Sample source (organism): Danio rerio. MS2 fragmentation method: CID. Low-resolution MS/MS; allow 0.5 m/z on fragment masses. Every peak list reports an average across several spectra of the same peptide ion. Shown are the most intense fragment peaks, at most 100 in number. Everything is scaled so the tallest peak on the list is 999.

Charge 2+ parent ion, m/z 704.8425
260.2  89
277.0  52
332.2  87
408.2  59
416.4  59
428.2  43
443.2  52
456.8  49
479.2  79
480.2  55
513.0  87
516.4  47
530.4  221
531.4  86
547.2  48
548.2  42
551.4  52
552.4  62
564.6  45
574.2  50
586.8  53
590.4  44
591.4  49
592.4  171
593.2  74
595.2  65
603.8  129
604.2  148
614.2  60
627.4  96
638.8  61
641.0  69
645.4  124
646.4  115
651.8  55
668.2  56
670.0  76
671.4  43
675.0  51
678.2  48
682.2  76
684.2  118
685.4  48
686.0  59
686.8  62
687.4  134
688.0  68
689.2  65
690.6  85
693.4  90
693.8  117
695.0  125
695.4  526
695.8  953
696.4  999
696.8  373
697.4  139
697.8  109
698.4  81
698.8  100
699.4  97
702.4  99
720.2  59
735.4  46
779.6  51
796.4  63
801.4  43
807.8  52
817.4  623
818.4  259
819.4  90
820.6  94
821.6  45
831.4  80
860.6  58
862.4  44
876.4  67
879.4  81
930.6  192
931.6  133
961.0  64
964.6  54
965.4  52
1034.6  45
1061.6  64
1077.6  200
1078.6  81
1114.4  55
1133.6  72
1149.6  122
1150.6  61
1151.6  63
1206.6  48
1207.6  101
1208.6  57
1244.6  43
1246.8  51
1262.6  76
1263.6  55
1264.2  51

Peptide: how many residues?
It contains 13 residues.

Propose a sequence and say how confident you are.
1. AMEFLDGDNGVLK, 99%

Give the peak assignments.
260.2: y2 | 332.2: b3 | 416.4: y4 | 479.2: b4 | 530.4: y5 | 531.4: y5 isotope | 592.4: b5 | 603.8: y11++ | 627.4: y6-H2O | 645.4: y6 | 695.8: precursor-H2O++ | 702.4: y7 | 817.4: y8 | 818.4: y8 isotope | 879.4: b8 | 930.6: y9 | 931.6: y9 isotope | 1077.6: y10 | 1078.6: y10 isotope | 1149.6: b11 | 1150.6: b11 isotope | 1206.6: y11 | 1244.6: b12-H2O | 1262.6: b12 | 1263.6: b12 isotope

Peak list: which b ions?
b3, b4, b5, b8, b11 and b12.

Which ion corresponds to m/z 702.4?
Ion: y7. m/z: 702.4. Corresponds to the last 7 residues (GDNGVLK), charge 1+.

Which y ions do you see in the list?
y2, y4, y5, y6, y7, y8, y9, y10 and y11.